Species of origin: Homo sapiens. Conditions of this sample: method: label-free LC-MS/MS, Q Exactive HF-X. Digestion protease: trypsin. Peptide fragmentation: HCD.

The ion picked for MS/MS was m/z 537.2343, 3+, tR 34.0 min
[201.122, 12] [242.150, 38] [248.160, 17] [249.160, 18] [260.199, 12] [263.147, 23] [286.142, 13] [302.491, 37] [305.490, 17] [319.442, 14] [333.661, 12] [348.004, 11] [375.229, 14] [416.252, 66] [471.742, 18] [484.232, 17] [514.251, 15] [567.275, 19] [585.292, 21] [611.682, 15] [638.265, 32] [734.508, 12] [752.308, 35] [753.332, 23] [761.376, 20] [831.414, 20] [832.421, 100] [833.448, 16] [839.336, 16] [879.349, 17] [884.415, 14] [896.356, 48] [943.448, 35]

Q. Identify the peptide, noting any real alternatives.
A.
  TPSLDAEGSNC(cys)PATK (confidence 0.90)

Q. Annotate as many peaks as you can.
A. 248.160 -> y2 | 416.252 -> y4 | 638.265 -> y5 | 752.308 -> y6 | 839.336 -> y7 | 896.356 -> y8 | 286.142 -> b3 | 514.251 -> b5 | 585.292 -> b6 | 879.349 -> y8-NH3 | 567.275 -> b6-H2O | 753.332 -> b8-H2O | 201.122 -> SL internal

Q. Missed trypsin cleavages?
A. Zero.

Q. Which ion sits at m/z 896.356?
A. It is y8 at m/z 896.356: the last 8 residues (GSNCPATK), charge 1+.

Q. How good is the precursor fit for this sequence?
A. Error in ppm: +3.2 (calculated m/z 537.2326).